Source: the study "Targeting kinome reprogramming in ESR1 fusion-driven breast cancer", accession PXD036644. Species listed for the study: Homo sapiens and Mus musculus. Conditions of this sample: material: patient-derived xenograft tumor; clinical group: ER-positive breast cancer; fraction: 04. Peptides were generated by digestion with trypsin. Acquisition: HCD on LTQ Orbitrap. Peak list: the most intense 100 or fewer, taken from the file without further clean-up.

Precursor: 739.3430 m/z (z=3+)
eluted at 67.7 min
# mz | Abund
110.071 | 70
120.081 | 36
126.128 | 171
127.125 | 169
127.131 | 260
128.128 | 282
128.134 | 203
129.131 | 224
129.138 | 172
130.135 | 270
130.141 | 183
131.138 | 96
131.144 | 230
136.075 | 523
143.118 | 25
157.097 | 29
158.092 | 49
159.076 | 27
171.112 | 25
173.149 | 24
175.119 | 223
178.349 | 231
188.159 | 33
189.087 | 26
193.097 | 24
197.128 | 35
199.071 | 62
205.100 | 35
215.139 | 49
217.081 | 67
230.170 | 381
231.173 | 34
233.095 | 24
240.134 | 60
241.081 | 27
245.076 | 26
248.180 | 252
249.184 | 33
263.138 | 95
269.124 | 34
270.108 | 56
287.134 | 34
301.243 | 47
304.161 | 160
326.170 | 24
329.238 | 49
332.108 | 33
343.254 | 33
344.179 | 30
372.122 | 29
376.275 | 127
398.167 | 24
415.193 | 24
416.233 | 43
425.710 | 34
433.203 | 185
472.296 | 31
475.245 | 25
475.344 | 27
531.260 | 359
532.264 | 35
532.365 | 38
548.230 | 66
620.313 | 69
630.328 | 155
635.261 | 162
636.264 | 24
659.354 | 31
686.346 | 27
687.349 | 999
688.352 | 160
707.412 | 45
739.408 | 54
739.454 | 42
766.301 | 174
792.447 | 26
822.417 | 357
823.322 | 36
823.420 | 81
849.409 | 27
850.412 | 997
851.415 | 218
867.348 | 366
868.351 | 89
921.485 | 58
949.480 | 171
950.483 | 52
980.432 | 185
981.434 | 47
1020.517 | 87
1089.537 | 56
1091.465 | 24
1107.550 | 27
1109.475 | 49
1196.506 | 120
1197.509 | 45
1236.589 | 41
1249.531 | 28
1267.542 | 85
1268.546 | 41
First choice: [TMT6plex]-GEDVGYVASEITMSDEER 0.99
PTMs: a TMT 6/10/11-plex tag on the N-terminus
Formula: C89[13C]4H147N22[15N]O37S
Calculated monoisotopic mass: 2215.0153 Da
Precursor error: -3.7 ppm
Cleavages seen: 16 of 17
Neutral mass: 2215.007 Da
Order not shown by the fragments: G1-E2
Interpreted peaks:
m/z 126.128: reporter
m/z 127.125: reporter
m/z 127.131: reporter
m/z 128.128: reporter
m/z 128.134: reporter
m/z 129.131: reporter
m/z 129.138: reporter
m/z 130.135: reporter
m/z 130.141: reporter
m/z 131.138: reporter
m/z 131.144: reporter
m/z 136.075: immonium Y
m/z 143.118: internal VA-28
m/z 157.097: internal VG
m/z 158.092: y1-17
m/z 159.076: internal AS
m/z 171.112: internal VA
m/z 175.119: y1
m/z 189.087: internal SE-28
m/z 197.128: internal IT-18
m/z 199.071: internal SE-18
m/z 205.100: internal TM-28
m/z 215.139: internal IT
m/z 217.081: internal SE
m/z 230.170: intact tag
m/z 231.173: intact tag M+1
m/z 233.095: internal TM
m/z 245.076: internal ED
m/z 263.138: internal YV
m/z 287.134: y2-17
m/z 304.161: y2
m/z 326.170: internal EIT-18
m/z 332.108: internal SDE
m/z 344.179: internal EIT
m/z 415.193: y3-18
m/z 416.233: b2
m/z 433.203: y3
m/z 531.260: b3
m/z 532.264: b3 M+1
m/z 548.230: y4
m/z 630.328: b4
m/z 635.261: y5
m/z 636.264: y5 M+1
m/z 659.354: a5
m/z 687.349: b5
m/z 688.352: b5 M+1
m/z 766.301: y6
m/z 822.417: a6
m/z 823.420: a6 M+1
m/z 850.412: b6
m/z 851.415: b6 M+1
m/z 867.348: y7
m/z 868.351: y7 M+1
m/z 921.485: a7
m/z 949.480: b7
m/z 950.483: b7 M+1
m/z 980.432: y8
m/z 981.434: y8 M+1
m/z 1020.517: b8
m/z 1089.537: b9-18
m/z 1091.465: y9-18
m/z 1107.550: b9
m/z 1109.475: y9
m/z 1196.506: y10
m/z 1197.509: y10 M+1
m/z 1236.589: b10
m/z 1249.531: y11-18
m/z 1267.542: y11
m/z 1268.546: y11 M+1